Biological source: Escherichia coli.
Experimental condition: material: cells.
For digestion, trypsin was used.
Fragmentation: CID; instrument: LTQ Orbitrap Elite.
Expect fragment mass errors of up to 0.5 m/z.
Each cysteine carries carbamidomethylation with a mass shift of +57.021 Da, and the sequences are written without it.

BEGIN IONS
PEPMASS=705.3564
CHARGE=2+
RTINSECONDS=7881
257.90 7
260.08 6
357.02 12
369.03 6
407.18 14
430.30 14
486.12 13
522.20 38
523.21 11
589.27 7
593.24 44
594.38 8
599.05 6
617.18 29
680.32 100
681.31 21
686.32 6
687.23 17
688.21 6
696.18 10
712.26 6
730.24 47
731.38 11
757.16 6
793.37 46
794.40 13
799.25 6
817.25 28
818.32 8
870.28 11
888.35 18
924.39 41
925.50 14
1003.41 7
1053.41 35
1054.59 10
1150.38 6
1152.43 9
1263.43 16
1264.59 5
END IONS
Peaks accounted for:
260.08 → y2
407.18 → y3
522.20 → y4
593.24 → y5
680.32 → y6
793.37 → y7
924.39 → y8
1053.41 → y9
1152.43 → y10
257.90 → b3
357.02 → b4
486.12 → b5
617.18 → b6
730.24 → b7
817.25 → b8
888.35 → b9
1003.41 → b10
1150.38 → b11
1263.43 → b12
599.05 → b6-H2O
712.26 → b7-H2O
799.25 → b8-H2O
870.28 → b9-H2O
589.27 → a6
696.18 → precursor-H2O²⁺
523.21 → y4 M+1
594.38 → y5 M+1
681.31 → y6 M+1
731.38 → b7 M+1
794.40 → y7 M+1
818.32 → b8 M+1
925.50 → y8 M+1
1054.59 → y9 M+1
First choice: GAEVEMLSADFLK
Reliability: high
Not ruled out: none close
PTMs: none
Monoisotopic mass: 1408.6908 Da
Protein: Lipid-A-disaccharide synthase (lpxB, Q8X8X7)
Order not fixed by the main ion series: G1-E3